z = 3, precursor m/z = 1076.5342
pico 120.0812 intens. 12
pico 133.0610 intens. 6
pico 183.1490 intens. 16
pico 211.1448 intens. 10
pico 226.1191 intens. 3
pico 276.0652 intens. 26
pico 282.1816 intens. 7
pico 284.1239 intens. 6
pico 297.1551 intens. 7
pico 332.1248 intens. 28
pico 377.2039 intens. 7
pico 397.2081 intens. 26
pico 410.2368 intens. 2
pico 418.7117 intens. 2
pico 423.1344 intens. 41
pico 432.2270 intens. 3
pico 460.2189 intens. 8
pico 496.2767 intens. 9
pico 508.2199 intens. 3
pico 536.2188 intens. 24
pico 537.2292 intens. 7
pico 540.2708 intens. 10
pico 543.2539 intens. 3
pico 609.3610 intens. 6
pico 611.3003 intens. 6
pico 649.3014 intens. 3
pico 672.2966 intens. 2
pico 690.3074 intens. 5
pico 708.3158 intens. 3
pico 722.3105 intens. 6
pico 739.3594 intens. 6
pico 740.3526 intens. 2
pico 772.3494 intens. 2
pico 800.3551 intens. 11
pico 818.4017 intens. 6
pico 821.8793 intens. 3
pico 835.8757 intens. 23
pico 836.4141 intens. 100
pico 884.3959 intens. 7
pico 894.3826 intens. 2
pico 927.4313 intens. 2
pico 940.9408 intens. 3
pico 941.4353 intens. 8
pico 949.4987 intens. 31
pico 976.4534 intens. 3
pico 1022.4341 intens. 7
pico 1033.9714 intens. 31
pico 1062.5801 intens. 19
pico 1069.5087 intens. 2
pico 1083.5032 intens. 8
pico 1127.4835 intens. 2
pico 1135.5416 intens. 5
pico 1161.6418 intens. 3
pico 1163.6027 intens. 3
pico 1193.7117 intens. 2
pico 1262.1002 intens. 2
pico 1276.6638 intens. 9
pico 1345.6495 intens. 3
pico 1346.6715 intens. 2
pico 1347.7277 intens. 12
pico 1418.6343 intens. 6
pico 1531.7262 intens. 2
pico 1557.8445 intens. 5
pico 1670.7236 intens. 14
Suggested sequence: DC(+57.02)FIIYQGHHGDVGAPIADVILPGAAYTEK
Match confidence: 99%
Modifications: carbamidomethylation on C2
Chemical formula: C146H219N37O44S
Calculated monoisotopic mass: 3226.5757 Da
Backbone bonds with an ion: 18 of 29
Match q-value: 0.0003
Source protein: NADH-ubiquinone oxidoreductase 75 kDa subunit, mitochondrial (NDUFS1, P28331)
Position in protein: 563-592
Taxon: Homo sapiens
Fragment matches: 120.08 is Imm-F, 183.15 is internal PI-CO, 211.14 is internal PI, 226.12 is internal GAP, 276.07 is b(2), 282.18 is internal API, 297.16 is y(5)-H2O++, 377.20 is y(3), 397.21 is internal PIAD, 418.71 is y(8)++, 423.13 is b(3), 460.22 is internal PGAAY, 496.28 is internal PIADV, 508.22 is a(4), 536.22 is b(4), 540.27 is y(4), 609.36 is internal PIADVI, 611.30 is y(5), 649.30 is b(5), 722.31 is b(12)++, 739.36 is y(7), 800.36 is b(14)++, 818.40 is y(8)-H2O, 835.88 is b(15)++, 836.41 is y(8), 884.40 is b(16)++, 940.94 is b(17)++, 949.50 is y(9), 976.45 is b(18)++, 1033.97 is b(19)++, 1062.58 is y(10), 1083.50 is b(20)++, 1161.64 is y(11), 1276.66 is y(12), 1346.67 is y(26)++, 1347.73 is y(13), 1557.84 is y(15), 1670.72 is b(15)

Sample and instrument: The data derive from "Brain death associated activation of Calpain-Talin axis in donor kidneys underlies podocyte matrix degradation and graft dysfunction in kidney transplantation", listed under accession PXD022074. Organism of origin: Homo sapiens. Conditions of this sample: run type: fraction series; material: kidney cortex biopsy, pooled; fraction: gel slice 10. Cleaved with trypsin. Note that the instrument was Q Exactive HF.